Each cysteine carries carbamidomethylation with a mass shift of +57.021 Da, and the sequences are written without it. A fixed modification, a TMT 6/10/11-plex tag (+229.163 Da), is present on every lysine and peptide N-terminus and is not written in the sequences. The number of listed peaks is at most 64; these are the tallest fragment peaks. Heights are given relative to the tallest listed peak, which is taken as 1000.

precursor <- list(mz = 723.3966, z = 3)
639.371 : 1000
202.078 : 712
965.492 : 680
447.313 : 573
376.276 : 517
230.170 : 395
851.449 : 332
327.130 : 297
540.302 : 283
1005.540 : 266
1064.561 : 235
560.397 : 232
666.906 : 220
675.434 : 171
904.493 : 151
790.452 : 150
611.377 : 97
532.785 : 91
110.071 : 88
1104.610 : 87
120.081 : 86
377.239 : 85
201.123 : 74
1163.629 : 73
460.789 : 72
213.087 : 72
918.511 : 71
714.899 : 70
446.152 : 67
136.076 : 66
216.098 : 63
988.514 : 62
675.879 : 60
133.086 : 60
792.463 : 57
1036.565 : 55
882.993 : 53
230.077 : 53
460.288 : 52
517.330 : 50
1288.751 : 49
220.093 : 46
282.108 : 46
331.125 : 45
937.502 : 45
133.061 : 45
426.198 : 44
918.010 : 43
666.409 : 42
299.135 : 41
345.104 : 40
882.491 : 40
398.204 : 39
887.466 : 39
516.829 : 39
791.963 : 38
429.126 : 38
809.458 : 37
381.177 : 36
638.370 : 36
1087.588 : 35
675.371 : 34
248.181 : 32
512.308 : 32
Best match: FYVPDNVVTNDDLAK
Probability correct: 90%
Modifications: only the fixed ones
Chemical formula: C93[13C]8H156N20[15N]2O30
Monoisotopic mass: 2167.1567 Da
Explained intensity: 72%
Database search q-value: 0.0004
Observed mass: 2167.168 Da
Order not fixed by the main ion series: P4-D5
Fragment annotation: y1 +K = 376.276; y2 +A = 447.313; y3 +L = 560.397; y5 +DD = 790.452; y6 +N = 904.493; y7 +T = 1005.540; y8 +V = 1104.610; b1 +F = 377.239; b2 +Y = 540.302; b3 +V = 639.371; b5 +PD = 851.449; b6 +N = 965.492; b7 +V = 1064.561; b8 +V = 1163.629; y6-NH3 = 887.466; y7-NH3 = 988.514; y8-NH3 = 1087.588; a2 = 512.308; a3 = 611.377; a6 = 937.502; a7 = 1036.565; internal VT = 201.123; internal PD = 213.087; internal TN = 216.098; internal DN = 230.077; internal PDN = 327.130; internal TND = 331.125; internal NDD = 345.104; internal VPDN = 426.198; internal TNDD = 446.152; imm F = 120.081; imm Y = 136.076; cleaved tag = 230.170

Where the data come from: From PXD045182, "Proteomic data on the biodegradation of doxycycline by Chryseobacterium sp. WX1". The material is from Chryseobacterium sp. P567. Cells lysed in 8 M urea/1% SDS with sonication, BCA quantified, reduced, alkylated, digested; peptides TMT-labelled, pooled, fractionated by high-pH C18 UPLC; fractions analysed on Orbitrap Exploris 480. Conditions of this sample: strain: WX1; material: cells; time: 24 h; medium: doxycycline degradation medium. Proteolytic enzyme: trypsin. Precursors were fragmented using HCD; instrument: Orbitrap Exploris 480.